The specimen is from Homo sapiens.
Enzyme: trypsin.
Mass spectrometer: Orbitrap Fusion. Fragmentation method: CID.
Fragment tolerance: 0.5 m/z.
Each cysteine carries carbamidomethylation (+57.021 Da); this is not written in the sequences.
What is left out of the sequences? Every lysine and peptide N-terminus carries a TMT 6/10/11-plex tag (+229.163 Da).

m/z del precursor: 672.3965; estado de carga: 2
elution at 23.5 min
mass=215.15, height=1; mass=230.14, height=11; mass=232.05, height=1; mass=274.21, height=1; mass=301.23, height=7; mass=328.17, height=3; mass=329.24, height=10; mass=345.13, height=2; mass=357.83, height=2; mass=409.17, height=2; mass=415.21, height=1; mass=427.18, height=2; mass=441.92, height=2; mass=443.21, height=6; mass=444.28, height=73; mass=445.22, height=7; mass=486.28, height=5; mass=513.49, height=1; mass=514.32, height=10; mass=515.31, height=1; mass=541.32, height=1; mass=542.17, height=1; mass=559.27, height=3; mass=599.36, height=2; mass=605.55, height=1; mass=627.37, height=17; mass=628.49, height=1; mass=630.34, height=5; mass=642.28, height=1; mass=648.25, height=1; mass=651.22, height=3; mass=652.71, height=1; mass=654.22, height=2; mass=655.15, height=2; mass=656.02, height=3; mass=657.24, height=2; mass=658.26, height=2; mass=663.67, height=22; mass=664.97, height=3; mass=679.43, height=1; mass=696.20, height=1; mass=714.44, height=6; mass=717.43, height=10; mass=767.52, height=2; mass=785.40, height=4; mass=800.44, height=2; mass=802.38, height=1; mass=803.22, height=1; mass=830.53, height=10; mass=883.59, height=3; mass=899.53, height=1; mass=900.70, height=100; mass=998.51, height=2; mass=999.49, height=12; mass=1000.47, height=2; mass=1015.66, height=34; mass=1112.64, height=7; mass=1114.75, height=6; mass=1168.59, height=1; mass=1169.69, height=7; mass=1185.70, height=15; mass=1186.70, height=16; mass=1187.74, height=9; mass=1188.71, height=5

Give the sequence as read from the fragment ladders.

Precursor m/z 672.3965 at 2+ works out to 1342.778 Da neutral mass.

Here is the y series, read from the C-terminus and starting from water plus a proton (19.018):
y 345.13: +326.11 = tentatively Y + Y
y 444.28: +99.15 = V
y 559.27: +114.99 = D
y 630.34: +71.07 = A
y 717.43: +87.09 = S
y 830.53: +113.10 = L/I
y 1015.66: +185.13 = a gap (could be A + N, or G + Q, in either order)
What is left from the last y ion to MH+: 328.13 = V with the terminal +229.16

b series, N-terminal residue first, counted from a proton (1.007):
b1 329.24: +328.23 = V with the terminal +229.16
b2 443.21: +113.97 = N
b3 514.32: +71.11 = A
b4 627.37: +113.05 = L/I
b5 714.44: +87.07 = S
b6 785.40: +70.96 = A
b8 999.49: +214.09 = a gap (could be D + V, or L/I + T, in either order)
b9 1112.64: +113.15 = L/I
b10 1169.69: +57.05 = G
Delta (MH+ - H2O - last b): 156.09 = R

Peptide matched to the spectrum: VNALSADVLGR, computed mass 1342.777 Da. The ladders do not distinguish L from I.

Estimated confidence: 99%
Identified fragments: a1 (301.23); y3-NH3 (328.17); b1 (329.24); y3 (345.13); b2 (443.21); y4 (444.28); y4 iso1 (445.22); a3 (486.28); b3 (514.32); b3 iso1 (515.31); y5 (559.27); a4 (599.36); b4 (627.37); b4 iso1 (628.49); y6 (630.34); precursor-H2O++ (663.67); b5 (714.44); y7 (717.43); b6 (785.40); y8 (830.53); y10-NH3 (998.51); b8 (999.49); b8 iso1 (1000.47); y10 (1015.66); b9 (1112.64); b10 (1169.69)